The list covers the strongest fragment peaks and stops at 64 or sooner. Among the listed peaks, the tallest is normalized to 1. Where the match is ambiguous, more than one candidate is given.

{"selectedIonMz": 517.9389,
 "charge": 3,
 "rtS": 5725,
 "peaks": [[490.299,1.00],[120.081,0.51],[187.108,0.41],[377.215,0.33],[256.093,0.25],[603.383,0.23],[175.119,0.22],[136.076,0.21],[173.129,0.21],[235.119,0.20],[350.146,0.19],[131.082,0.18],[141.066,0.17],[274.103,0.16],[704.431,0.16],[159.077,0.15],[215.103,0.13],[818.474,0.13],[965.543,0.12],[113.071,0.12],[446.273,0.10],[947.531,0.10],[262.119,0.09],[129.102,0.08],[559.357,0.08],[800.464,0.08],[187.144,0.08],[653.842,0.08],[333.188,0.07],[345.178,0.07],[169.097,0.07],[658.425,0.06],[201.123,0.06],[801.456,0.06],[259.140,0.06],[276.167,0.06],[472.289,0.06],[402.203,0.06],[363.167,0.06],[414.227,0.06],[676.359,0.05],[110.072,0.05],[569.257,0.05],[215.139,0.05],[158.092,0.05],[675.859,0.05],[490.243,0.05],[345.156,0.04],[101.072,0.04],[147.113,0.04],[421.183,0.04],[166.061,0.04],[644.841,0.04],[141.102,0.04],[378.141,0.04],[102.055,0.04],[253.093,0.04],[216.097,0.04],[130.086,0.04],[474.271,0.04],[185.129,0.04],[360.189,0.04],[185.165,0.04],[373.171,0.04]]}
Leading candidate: GTDVN(+0.98)VFNTILTTR, 99%
Modifications: deamidation on N5
Monoisotopic mass: 1550.7940 Da
Assigned peaks: 120.081 imm(F), 131.082 a2, 141.066 b2-H2O, 158.092 y1-NH3, 159.077 b2, 175.119 y1, 187.108 int DV-CO, 187.144 int TI-CO, 215.103 int DV, 215.139 int TI, 216.097 int NT, 256.093 b3-H2O, 259.140 y2-NH3, 262.119 int FN, 274.103 b3, 276.167 y2, 345.156 int FNT-H2O, 345.178 a4, 360.189 y3-NH3, 363.167 int FNT, 373.171 b4, 377.215 y3, 472.289 y4-H2O, 474.271 y8-H2O(2+), 490.299 y4, 569.257 b6-H2O, 603.383 y5, 704.431 y6, 800.464 y7-H2O, 818.474 y7, 947.531 y8-H2O, 965.543 y8

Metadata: The specimen is from Homo sapiens. Recorded for this sample: material: saliva; clinical group: healthy; fraction: 3. Cleaved with trypsin. Ion dissociation was performed by HCD.